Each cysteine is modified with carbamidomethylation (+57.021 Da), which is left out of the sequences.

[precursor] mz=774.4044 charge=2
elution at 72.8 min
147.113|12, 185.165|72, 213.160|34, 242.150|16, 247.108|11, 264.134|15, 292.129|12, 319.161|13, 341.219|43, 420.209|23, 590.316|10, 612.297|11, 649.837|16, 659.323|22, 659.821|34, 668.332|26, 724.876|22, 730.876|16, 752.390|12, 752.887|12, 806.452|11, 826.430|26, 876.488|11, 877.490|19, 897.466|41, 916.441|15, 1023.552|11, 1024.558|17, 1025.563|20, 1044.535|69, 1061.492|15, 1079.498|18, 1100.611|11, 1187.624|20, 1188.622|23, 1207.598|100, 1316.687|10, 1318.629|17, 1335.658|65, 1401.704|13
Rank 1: unknown
Neutral mass: 1546.794 Da

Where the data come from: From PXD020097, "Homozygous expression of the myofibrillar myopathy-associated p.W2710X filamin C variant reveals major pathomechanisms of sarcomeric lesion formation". The sample was sourced from Mus musculus. Laser microdissection of type I and II soleus fiber sarcoplasm; formic acid lysis, reduction/alkylation, tryptic digestion; ~200 ng peptides on UltiMate 3000 nano LC coupled to Q Exactive, label-free DDA; Mascot search, spectral counting. Sample conditions: material: soleus muscle fiber sarcoplasm, laser-microdissected; extract: tryptic digest. The peptides result from digestion with trypsin. MS instrument: Q Exactive.